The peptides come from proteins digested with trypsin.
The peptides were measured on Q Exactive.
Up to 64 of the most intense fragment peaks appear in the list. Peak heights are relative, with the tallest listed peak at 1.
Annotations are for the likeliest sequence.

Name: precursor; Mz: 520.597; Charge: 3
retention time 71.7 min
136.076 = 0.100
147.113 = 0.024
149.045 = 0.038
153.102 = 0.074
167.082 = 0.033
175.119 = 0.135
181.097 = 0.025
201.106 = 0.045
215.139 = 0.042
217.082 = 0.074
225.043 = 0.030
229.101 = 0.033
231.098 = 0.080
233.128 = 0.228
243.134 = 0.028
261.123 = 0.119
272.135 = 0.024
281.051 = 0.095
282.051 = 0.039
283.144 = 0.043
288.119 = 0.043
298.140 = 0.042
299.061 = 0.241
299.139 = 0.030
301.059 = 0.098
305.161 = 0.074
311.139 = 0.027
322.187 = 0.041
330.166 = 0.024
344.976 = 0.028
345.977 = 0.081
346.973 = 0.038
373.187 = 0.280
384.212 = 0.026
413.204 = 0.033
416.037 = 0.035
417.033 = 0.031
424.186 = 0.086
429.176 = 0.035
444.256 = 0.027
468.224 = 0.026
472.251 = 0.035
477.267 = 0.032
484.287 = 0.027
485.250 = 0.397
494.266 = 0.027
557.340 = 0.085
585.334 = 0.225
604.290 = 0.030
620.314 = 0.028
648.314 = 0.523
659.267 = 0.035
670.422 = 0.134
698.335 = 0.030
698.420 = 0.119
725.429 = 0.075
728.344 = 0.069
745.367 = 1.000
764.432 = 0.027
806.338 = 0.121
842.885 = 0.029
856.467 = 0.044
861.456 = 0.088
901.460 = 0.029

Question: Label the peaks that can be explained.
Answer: 175.119 is y(1), 322.187 is y(2), 485.250 is y(3), 648.314 is y(4), 745.367 is y(5), 373.187 is y(5)^2+, 901.460 is y(7), 305.161 is y(2)-NH3, 468.224 is y(3)-NH3, 728.344 is y(5)-NH3, 298.140 is b(3)-H2O, 698.335 is b(7)-H2O, 215.139 is internal LT, 217.082 is internal SE, 231.098 is internal TE, 233.128 is internal PY-CO, 243.134 is internal EL, 261.123 is internal PY, 283.144 is internal YF-CO, 288.119 is internal TEG, 311.139 is internal YF, 330.166 is internal SEL, 424.186 is internal PYY, 136.076 is immonium Y

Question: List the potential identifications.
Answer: VSELTEGVPYYFR (confidence 0.99)